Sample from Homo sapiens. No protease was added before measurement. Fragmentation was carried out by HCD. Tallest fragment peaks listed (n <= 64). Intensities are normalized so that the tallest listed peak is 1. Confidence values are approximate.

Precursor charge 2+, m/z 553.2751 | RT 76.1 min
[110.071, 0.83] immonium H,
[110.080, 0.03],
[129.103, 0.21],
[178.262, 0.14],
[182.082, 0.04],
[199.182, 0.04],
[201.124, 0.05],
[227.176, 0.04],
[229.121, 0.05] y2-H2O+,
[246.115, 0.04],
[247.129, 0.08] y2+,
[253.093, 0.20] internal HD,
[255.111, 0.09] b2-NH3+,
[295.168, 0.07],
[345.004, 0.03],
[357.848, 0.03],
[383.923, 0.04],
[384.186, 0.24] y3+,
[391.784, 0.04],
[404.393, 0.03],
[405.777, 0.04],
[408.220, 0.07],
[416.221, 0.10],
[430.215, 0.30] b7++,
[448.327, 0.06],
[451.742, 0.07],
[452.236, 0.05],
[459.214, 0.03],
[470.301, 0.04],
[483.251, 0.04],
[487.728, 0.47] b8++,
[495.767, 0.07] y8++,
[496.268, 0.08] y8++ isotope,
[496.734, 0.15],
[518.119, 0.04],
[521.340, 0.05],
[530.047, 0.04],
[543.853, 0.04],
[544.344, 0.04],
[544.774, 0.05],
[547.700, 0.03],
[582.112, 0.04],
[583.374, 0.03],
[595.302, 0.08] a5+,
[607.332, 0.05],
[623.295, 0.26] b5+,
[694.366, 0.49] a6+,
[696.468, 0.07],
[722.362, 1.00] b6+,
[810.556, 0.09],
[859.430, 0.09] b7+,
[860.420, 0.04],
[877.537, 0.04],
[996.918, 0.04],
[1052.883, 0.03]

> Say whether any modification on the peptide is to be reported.
Negative.

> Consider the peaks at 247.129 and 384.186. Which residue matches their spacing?
The gap comes to 137.057. The residue that fits is histidine (H), residue mass 137.059.

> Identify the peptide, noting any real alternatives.
#1 DRFGFVHDL (0.99)

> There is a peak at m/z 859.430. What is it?
You are looking at b7+ at m/z 859.430, which corresponds to the first 7 residues (DRFGFVH), charge 1+.

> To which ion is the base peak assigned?
The peak at m/z 722.362 belongs to b6+, i.e. the first 6 residues (DRFGFV), charge 1+.